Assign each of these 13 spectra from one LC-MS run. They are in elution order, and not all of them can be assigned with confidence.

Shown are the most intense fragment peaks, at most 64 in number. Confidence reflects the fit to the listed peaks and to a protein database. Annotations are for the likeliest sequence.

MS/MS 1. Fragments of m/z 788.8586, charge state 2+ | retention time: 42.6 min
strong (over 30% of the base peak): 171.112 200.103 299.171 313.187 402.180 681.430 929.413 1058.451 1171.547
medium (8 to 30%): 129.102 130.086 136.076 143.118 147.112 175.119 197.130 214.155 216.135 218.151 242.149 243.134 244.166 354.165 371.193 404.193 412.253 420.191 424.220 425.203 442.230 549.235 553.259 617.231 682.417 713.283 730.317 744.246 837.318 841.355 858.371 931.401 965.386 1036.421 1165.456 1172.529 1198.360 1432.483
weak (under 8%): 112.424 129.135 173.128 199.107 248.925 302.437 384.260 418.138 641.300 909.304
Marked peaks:
  147.112 y_1+
  420.191 y_3+
  549.235 y_4+
  837.318 y_6+
  965.386 y_7+
  1036.421 y_8+
  1165.456 y_9+
  171.112 b_2+
  299.171 b_3+
  412.253 b_4+
  129.102 y_1-H2O+
  130.086 y_1-NH3+
  402.180 y_3-H2O+
  730.317 y_12-H2O++
  143.118 a_2+
  384.260 a_4+
  313.187 internal-AQL
  371.193 internal-QLE
  418.138 internal-C(cam)QE
  442.230 internal-AQLE
Top candidate: VAQLEAQC(cam)QEP(ox)C(cam)K (75%)

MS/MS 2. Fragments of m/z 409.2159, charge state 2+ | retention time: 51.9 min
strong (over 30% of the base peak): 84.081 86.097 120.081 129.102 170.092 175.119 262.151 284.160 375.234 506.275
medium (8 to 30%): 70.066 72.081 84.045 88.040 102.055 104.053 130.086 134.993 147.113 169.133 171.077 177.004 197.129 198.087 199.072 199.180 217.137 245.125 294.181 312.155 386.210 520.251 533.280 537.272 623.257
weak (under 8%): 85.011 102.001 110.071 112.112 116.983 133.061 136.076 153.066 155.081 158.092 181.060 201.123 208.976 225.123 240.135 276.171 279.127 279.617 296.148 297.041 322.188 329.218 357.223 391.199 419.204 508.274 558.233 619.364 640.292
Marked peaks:
  175.119 y_1+
  262.151 y_2+
  375.234 y_3+
  506.275 y_4+
  619.364 y_5+
  199.072 b_2+
  312.155 b_3+
  158.092 y_1-NH3+
  245.125 y_2-NH3+
  357.223 y_3-H2O+
  181.060 b_2-H2O+
  171.077 a_2+
  284.160 a_3+
  201.123 internal-IS
  86.097 L/I immonium
  104.053 M immonium
Top candidate: D(-h2o)TLMISR (60%); DT(-h2o)LMISR (30%)
Too few site-determining ions to place the modification firmly.

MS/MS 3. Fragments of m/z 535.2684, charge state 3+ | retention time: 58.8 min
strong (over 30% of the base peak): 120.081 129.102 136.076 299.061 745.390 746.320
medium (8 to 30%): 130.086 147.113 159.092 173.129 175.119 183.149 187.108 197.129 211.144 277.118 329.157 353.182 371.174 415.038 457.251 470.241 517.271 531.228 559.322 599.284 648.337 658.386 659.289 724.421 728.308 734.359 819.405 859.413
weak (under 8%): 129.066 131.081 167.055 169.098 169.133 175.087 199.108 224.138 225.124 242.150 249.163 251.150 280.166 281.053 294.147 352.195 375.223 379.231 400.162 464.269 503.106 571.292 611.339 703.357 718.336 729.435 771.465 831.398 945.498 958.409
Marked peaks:
  147.113 y_1+
  375.223 y_3+
  648.337 y_5+
  745.390 y_6+
  945.498 y_8+
  329.157 b_3+
  531.228 b_4+
  659.289 b_5+
  746.320 b_6+
  859.413 b_7+
  129.102 y_1-H2O+
  130.086 y_1-NH3+
  728.308 b_6-H2O+
  371.174 internal-PLC(cam)
  470.241 internal-PLC(cam)V
  599.284 internal-PLC(cam)VE
  159.092 W immonium
Top candidate: DGRW(ox)QSIPLC(cam)VEK (90%)

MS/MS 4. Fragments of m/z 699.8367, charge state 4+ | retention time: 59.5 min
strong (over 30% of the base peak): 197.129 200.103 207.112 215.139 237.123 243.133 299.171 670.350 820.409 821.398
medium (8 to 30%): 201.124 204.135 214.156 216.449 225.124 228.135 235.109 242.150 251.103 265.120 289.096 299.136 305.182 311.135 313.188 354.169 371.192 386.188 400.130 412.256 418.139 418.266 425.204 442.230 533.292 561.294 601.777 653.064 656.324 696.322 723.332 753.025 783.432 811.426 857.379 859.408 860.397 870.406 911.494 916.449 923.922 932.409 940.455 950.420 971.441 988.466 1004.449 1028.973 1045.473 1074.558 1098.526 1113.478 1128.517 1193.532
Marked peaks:
  204.135 y_2+
  305.182 y_3+
  418.266 y_4+
  533.292 y_5+
  670.350 y_6+
  783.432 y_7+
  911.494 y_8+
  820.409 y_14++
  1028.973 y_17++
  1128.517 y_19++
  299.171 b_3+
  412.256 b_4+
  201.124 y_4-NH3++
  561.294 y_10-H2O++
  940.455 y_16-NH3++
  313.188 internal-AQL
  371.192 internal-QLE
  386.188 internal-PC(cam)K
  400.130 internal-C(cam)QE-H2O
  418.139 internal-C(cam)QE
  442.230 internal-AQLE
Top candidate: VAQLEAQC(cam)QEPC(cam)KDT(fo)VQIHDITGK (50%); VAQLEAQC(cam)QEPC(cam)K(fo)DTVQIHDITGK (35%)
Too few site-determining ions to place the modification firmly.

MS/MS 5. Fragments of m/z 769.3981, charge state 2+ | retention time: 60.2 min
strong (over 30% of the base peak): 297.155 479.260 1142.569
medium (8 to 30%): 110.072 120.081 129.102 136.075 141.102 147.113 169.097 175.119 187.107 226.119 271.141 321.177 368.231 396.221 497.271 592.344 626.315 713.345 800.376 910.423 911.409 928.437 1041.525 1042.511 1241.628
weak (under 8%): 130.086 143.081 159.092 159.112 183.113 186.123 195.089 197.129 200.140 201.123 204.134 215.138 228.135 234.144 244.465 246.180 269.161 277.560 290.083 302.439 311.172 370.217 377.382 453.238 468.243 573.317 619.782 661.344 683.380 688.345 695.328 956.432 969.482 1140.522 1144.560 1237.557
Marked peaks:
  147.113 y_1+
  234.144 y_2+
  321.177 y_3+
  468.243 y_4+
  626.315 y_6+
  713.345 y_7+
  800.376 y_8+
  928.437 y_9+
  1041.525 y_10+
  1142.569 y_11+
  1241.628 y_12+
  169.097 b_2+
  297.155 b_3+
  396.221 b_4+
  497.271 b_5+
  129.102 y_1-H2O+
  130.086 y_1-NH3+
  695.328 y_7-H2O+
  910.423 y_9-H2O+
  911.409 y_9-NH3+
  479.260 b_5-H2O+
  592.344 b_6-H2O+
  141.102 a_2+
  269.161 a_3+
  368.231 a_4+
  183.113 internal-VT-H2O
  197.129 internal-TI-H2O
  200.140 internal-QV-CO
  201.123 internal-VT
  215.138 internal-TI
  228.135 internal-QV
  120.081 F immonium
Top candidate: (+26)-AAQVTIQSSGTFSSK (90%)

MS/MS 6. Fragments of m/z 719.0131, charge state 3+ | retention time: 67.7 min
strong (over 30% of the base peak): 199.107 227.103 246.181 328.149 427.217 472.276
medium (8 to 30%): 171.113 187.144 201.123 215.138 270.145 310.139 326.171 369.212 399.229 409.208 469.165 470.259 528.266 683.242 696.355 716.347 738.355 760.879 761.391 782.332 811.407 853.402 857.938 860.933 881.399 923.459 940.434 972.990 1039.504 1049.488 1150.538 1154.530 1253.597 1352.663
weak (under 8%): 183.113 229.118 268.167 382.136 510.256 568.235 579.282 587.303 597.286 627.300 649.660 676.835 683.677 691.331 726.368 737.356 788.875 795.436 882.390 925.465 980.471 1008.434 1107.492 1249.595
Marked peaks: nothing assigned
Top candidate: not identified

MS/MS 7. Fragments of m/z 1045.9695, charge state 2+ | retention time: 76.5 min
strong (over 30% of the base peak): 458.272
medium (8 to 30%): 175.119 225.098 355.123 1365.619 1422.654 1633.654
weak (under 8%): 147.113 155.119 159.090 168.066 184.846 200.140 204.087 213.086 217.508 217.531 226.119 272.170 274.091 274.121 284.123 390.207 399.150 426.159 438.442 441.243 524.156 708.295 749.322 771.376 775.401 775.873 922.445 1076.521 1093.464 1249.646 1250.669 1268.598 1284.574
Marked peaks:
  175.119 y_1+
  458.272 y_4+
  775.401 y_7+
  922.445 y_8+
  1365.619 y_11+
  1422.654 y_12+
  775.873 y_13++
  355.123 b_3+
  426.159 b_4+
  1633.654 b_14+
  441.243 y_4-NH3+
  524.156 b_5-NH3+
  708.295 b_7-H2O+
  213.086 internal-PD
  284.123 internal-PDA
  399.150 internal-PDAD
  159.090 W immonium
Top candidate: (fo)-NPDADKGPWC(cam)FTTDPSVR (85%)

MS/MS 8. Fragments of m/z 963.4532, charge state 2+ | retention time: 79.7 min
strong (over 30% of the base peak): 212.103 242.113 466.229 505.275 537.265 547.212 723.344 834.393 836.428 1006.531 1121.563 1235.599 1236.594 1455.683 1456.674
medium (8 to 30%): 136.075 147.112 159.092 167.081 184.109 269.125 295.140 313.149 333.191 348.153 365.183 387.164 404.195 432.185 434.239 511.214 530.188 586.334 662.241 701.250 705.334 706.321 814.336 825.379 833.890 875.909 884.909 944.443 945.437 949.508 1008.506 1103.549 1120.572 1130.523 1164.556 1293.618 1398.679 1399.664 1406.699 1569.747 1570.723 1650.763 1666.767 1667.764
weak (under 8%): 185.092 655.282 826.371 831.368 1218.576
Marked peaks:
  147.112 y_1+
  365.183 y_2+
  466.229 y_3+
  537.265 y_4+
  723.344 y_5+
  836.428 y_6+
  949.508 y_7+
  1006.531 y_8+
  1120.572 y_9+
  1235.599 y_10+
  1398.679 y_11+
  1455.683 y_12+
  1569.747 y_13+
  1666.767 y_14+
  833.890 y_14++
  348.153 y_2-NH3+
  705.334 y_5-H2O+
  706.321 y_5-NH3+
  1103.549 y_9-NH3+
  1218.576 y_10-NH3+
  825.379 y_14-NH3++
  875.909 y_15-NH3++
  242.113 b_3-H2O+
  511.214 b_6-NH3+
  184.109 internal-PN-CO
  212.103 internal-PN
  269.125 internal-PNG
  295.140 internal-TPN-H2O
  313.149 internal-TPN
  432.185 internal-PNGY
  547.212 internal-PNGYD
  136.075 Y immonium
  159.092 W immonium
  834.393 y_14++ M+1
  1456.674 y_12+ M+1
  1667.764 y_14+ M+1
Top candidate: ASTPNGYDNGIIWATW(diox)K (85%); ASTPNGYDNGIIW(diox)ATWK (5%)
Too few site-determining ions to place the modification firmly.

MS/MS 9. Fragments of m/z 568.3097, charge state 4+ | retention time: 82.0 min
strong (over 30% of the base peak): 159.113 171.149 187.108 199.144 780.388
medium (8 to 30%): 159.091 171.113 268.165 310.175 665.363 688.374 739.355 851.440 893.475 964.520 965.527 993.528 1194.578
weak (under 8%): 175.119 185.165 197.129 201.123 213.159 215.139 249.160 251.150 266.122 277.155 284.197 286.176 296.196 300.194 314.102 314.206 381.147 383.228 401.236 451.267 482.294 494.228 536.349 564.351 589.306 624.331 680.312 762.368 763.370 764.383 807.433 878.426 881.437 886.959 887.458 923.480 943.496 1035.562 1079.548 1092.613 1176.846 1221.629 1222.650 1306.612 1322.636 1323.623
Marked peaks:
  310.175 y_2+
  780.388 y_6+
  893.475 y_7+
  1079.548 y_8+
  1194.578 y_9+
  1322.636 y_10+
  886.959 y_14++
  943.496 y_15++
  199.144 b_2+
  286.176 b_3+
  763.370 y_6-NH3+
  268.165 b_3-H2O+
  171.149 a_2+
  159.113 internal-VS-CO
  185.165 internal-VL-CO
  187.108 internal-VS
  197.129 internal-LT-H2O
  201.123 internal-TV
  213.159 internal-VL
  215.139 internal-LT
  251.150 internal-LH
  296.196 internal-VLT-H2O
  300.194 internal-SVL
  314.206 internal-VLT
  401.236 internal-SVLT
  451.267 internal-TVLH
  159.091 W immonium
  887.458 y_14++ M+1
Top candidate: VVSVLTVLHQDWLNGK(ac)EYK (55%)

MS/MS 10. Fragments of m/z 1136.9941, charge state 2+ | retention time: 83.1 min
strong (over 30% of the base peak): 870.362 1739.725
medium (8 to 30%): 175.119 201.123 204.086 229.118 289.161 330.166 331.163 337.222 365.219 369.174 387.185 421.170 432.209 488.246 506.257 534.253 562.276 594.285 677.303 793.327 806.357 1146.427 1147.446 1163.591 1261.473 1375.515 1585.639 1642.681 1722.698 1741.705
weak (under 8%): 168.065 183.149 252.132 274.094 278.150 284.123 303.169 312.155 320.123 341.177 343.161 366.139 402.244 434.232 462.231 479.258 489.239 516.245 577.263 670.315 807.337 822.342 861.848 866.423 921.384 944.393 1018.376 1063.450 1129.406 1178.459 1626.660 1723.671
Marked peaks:
  175.119 y_1+
  289.161 y_2+
  402.244 y_3+
  562.276 y_4+
  677.303 y_5+
  806.357 y_6+
  1018.376 y_8+
  1146.427 y_9+
  1261.473 y_10+
  1375.515 y_11+
  1585.639 y_13+
  793.327 y_13++
  1642.681 y_14+
  1739.725 y_15+
  870.362 y_15++
  229.118 b_2+
  330.166 b_3+
  387.185 b_4+
  534.253 b_5+
  1129.406 y_9-NH3+
  1722.698 y_15-NH3+
  861.848 y_15-NH3++
  312.155 b_3-H2O+
  369.174 b_4-H2O+
  516.245 b_5-H2O+
  670.315 b_7-H2O+
  201.123 a_2+
  506.257 a_5+
  252.132 internal-PGP
  343.161 internal-LND
  365.219 internal-PGPL
  479.258 internal-PGPLN
  594.285 internal-PGPLND
Top candidate: DLTGFPGPLNDQDN(-nh3)EDC(cam)INR (70%)

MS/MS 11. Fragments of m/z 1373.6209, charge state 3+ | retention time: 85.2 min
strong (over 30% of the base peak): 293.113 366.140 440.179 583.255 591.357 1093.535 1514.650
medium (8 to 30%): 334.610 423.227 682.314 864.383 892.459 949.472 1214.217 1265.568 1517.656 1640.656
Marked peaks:
  423.227 y_3+
  583.255 y_4+
  682.314 y_5+
  892.459 y_7+
  949.472 y_8+
  1093.535 y_10+
  1265.568 y_12+
  293.113 b_2+
  440.179 b_3+
  864.383 b_7-NH3+
Top candidate: YEFLN(deam)GRVQSTELC(cam)AGHLAGGTDSC(cam)QGDSGGPLVC(cam)FEK selected as M+1 (40%); YEFLNGRVQSTELC(cam)AGHLAGGTDSC(cam)QGDSGGPLVC(cam)FEK selected as M+2 (15%)
Either deamidation, or the instrument picked a heavier isotope.

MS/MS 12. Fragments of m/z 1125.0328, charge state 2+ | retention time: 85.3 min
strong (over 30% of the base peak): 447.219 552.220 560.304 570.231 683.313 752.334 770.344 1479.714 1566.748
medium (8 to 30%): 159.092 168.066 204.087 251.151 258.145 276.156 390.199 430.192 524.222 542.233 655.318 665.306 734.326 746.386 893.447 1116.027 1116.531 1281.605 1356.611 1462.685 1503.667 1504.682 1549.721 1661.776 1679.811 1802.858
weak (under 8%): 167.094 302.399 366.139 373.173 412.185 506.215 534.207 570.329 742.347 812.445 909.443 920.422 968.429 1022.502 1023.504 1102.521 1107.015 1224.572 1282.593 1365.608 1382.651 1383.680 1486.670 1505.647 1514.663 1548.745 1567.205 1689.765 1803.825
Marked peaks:
  276.156 y_2+
  390.199 y_3+
  447.219 y_4+
  560.304 y_5+
  746.386 y_6+
  893.447 y_7+
  1022.502 y_8+
  1224.572 y_10+
  1281.605 y_11+
  1382.651 y_12+
  1479.714 y_13+
  1566.748 y_14+
  1679.811 y_15+
  570.231 b_5+
  683.313 b_6+
  770.344 b_7+
  968.429 b_9+
  1356.611 b_13+
  1503.667 b_14+
  752.334 b_14++
  1689.765 b_15+
  1802.858 b_16+
  258.145 y_2-H2O+
  373.173 y_3-NH3+
  430.192 y_4-NH3+
  1365.608 y_12-NH3+
  1462.685 y_13-NH3+
  1548.745 y_14-H2O+
  1549.721 y_14-NH3+
  552.220 b_5-H2O+
  665.306 b_6-H2O+
  542.233 a_5+
  655.318 a_6+
  742.347 a_7+
  1116.027 precursor-H2O++
  1116.531 precursor-NH3++
  251.151 internal-HL
  159.092 W immonium
  1023.504 y_8+ M+1
  1504.682 b_14+ M+1
Top candidate: (ac)-EGFGHLSPTGTTEFWLGNEK (70%)

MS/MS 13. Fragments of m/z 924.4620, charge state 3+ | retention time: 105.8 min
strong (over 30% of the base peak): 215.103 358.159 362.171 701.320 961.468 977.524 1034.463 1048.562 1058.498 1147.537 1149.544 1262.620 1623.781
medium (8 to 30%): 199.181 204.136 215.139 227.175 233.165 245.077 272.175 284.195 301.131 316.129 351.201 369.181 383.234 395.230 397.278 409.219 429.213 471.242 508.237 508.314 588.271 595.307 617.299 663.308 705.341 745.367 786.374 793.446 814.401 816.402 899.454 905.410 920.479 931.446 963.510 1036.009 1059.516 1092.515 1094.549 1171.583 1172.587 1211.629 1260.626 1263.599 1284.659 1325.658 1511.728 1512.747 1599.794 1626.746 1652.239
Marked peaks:
  395.230 y_3+
  508.314 y_4+
  793.446 y_7+
  977.524 y_9+
  1048.562 y_10+
  1211.629 y_11+
  1325.658 y_12+
  1511.728 y_13+
  705.341 b_5+
  905.410 b_7+
  1034.463 b_8+
  1147.537 b_9+
  1260.626 b_10+
  1262.620 b_21++
Top candidate: H(cam)YYIAAEEIIWNYAPSGIDIFTK (35%); HYYIAAE(cam)EIIWNYAPSGIDIFTK (10%)
Too few site-determining ions to place the modification firmly.

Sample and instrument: Sample organism: Homo sapiens. Human fingertip amputations were treated with a silicone finger cap with a reservoir from which wound fluid was collected at regular intervals during regeneration. Wound fluid proteomes were profiled by gel-based LC-MS/MS to characterize four clinically defined regeneration phases (coagulation, hypergranulation, proliferation, epithelialization). Each wound fluid sample was separated on a gel and cut into several regions that were measured separately. The sample: material: wound fluid; clinical group: fingertip amputation wound; treatment: silicone finger cap. Proteolysis: trypsin. MS used: Q Exactive HF.